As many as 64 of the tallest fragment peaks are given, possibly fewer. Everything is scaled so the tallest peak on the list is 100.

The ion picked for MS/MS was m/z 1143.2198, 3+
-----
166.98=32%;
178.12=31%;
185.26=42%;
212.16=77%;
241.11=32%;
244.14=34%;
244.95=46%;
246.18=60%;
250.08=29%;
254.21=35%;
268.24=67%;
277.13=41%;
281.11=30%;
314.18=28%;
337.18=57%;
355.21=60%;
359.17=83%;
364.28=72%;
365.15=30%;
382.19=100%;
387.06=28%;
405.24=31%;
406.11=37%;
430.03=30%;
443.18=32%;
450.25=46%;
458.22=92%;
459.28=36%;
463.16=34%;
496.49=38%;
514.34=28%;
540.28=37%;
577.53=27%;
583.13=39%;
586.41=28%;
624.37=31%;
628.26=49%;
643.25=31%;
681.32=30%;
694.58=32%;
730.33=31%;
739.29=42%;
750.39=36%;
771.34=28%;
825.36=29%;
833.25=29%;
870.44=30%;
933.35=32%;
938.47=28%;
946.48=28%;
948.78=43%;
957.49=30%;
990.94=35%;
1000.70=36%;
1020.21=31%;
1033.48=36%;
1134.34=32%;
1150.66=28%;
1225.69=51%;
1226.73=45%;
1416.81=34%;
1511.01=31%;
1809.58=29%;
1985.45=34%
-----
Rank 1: [Carbamidomethyl]-GPSTLDELFEELDKNGDGEVSFEEFQVLVK
P(correct): 0.35
Other contenders: none
Fragment ions: 246.18 = y2; 359.17 = y3; 458.22 = y4; 586.41 = y5; 496.49 = y8^2+; 1225.69 = y10; 1511.01 = y13; 212.16 = b2; 628.26 = b6; 870.44 = b8; 281.11 = b3-H2O; 382.19 = b4-H2O; 739.29 = b7-H2O; 833.25 = y15-H2O^2+ or y15-NH3^2+; 459.28 = y4 13C; 1226.73 = y10 13C

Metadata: Proteolysis: trypsin. The peptide ions were fragmented by HCD. MS2 resolution: low (0.5 m/z tolerance).